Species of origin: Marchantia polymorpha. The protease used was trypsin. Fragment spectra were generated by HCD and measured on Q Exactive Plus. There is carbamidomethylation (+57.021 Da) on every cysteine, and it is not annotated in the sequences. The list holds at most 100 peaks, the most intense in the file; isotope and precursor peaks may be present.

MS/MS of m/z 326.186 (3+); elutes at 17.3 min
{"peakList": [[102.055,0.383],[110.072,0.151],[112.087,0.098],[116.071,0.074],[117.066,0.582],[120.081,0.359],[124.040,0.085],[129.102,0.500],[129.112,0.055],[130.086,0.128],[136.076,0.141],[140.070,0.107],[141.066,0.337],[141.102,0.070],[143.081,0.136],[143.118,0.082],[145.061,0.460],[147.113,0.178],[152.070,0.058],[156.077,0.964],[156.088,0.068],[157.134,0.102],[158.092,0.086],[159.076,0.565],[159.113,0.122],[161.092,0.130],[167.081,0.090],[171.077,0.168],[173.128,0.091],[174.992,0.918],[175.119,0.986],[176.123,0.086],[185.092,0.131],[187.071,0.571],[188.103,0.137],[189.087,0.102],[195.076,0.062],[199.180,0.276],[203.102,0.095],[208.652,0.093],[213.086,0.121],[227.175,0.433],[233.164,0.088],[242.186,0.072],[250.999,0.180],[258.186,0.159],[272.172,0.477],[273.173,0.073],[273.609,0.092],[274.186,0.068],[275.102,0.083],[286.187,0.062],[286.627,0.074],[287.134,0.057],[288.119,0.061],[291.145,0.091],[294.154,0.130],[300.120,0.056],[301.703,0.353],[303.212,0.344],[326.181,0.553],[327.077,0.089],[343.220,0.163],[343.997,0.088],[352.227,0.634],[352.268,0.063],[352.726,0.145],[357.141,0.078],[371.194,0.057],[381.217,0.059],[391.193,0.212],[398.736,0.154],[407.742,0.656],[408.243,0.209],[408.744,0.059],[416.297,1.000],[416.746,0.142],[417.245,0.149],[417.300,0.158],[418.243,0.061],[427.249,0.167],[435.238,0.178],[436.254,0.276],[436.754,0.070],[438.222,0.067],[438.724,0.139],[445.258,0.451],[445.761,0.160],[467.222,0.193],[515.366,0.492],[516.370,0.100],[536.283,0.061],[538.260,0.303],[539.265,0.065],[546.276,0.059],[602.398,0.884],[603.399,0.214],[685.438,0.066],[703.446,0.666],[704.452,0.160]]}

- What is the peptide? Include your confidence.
  SGETSVLKR
Reliability: 0.99

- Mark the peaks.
  102.055 = imm E, 112.087 = imm R-NH3, 117.066 = a2, 129.112 = imm R, 145.061 = b2, 158.092 = y1-NH3, 159.076 = internal GE-CO, 161.092 = internal TS-CO, 171.077 = internal TS-H2O, 175.119 = y1, 176.123 = y1 13C, 187.071 = internal GE, 189.087 = internal TS, 208.652 = y3^2+, 242.186 = internal LK, 258.186 = y4^2+, 286.187 = y2-NH3, 288.119 = internal GET, 301.703 = y5^2+, 303.212 = y2, 343.220 = y6-H2O^2+, 352.227 = y6^2+, 352.726 = y6^2+ 13C, 357.141 = b4-H2O, 407.742 = y7-H2O^2+, 408.243 = y7-H2O^2+ 13C, 408.744 = y7-H2O^2+ 13C2, 416.297 = y3, 416.746 = y7^2+, 417.245 = y7^2+ 13C, 417.300 = y3 13C, 436.254 = y8-H2O^2+, 436.754 = y8-H2O^2+ 13C, 445.258 = y8^2+, 445.761 = y8^2+ 13C, 515.366 = y4, 516.370 = y4 13C, 602.398 = y5, 603.399 = y5 13C, 685.438 = y6-H2O, 703.446 = y6, 704.452 = y6 13C

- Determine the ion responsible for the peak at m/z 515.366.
  Assignment for m/z 515.366: y4, i.e. the last 4 residues (VLKR), charge 1+.

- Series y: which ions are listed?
  y1, y2, y3, y4, y5, y6, y7 and y8.

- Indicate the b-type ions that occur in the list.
  b2.